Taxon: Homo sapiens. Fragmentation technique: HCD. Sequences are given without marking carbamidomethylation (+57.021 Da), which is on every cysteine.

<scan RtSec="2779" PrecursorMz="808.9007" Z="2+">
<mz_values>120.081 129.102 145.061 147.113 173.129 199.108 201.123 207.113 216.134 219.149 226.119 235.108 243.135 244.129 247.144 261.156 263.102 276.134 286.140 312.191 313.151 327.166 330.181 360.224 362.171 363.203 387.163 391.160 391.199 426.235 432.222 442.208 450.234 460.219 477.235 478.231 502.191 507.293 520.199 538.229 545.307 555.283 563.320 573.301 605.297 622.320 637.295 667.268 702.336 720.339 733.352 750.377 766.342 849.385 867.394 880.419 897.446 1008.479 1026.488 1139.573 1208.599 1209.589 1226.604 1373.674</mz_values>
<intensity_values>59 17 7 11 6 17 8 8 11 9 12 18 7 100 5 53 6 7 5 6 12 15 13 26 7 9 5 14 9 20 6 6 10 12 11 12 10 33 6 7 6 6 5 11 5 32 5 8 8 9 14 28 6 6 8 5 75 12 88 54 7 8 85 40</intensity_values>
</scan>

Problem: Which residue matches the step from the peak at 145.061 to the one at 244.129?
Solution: Gap: 99.068 | Match: valine (V) | Residue mass: 99.068

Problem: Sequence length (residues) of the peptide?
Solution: The peptide is 14 residues long.

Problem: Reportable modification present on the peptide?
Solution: No, there is none to report.

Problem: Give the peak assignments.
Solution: 147.113: y1; 261.156: y2; 360.224: y3; 507.293: y4; 622.320: y5; 750.377: y6; 897.446: y7; 1026.488: y8; 1139.573: y9; 1226.604: y10; 1373.674: y11; 145.061: b2; 244.129: b3; 391.199: b4; 478.231: b5; 129.102: y1-H2O; 605.297: y5-NH3; 733.352: y6-NH3; 880.419: y7-NH3; 1008.479: y8-H2O; 1208.599: y10-H2O; 226.119: b3-H2O; 460.219: b5-H2O; 573.301: b6-H2O; 216.134: a3; 363.203: a4; 450.234: a5; 173.129: int(SL-CO); 201.123: int(SL); 207.113: int(FS-CO); 219.149: int(VF-CO); 235.108: int(FS); 243.135: int(LE); 247.144: int(VF); 263.102: int(DF); 276.134: int(FQ); 362.171: int(DFV); 391.160: int(FQD); 477.235: int(FSLE); 538.229: int(FQDF); 120.081: imm(F)

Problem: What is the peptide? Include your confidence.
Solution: SGVFSLEFQDFVNK [99%]

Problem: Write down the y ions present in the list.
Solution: y1, y2, y3, y4, y5, y6, y7, y8, y9, y10 and y11.

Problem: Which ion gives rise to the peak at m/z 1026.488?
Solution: m/z 1026.488 is identified as y8, representing the last 8 residues (EFQDFVNK), charge 1+.

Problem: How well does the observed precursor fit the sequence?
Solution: From the calculated m/z, 808.9014, an error of -0.9 ppm follows.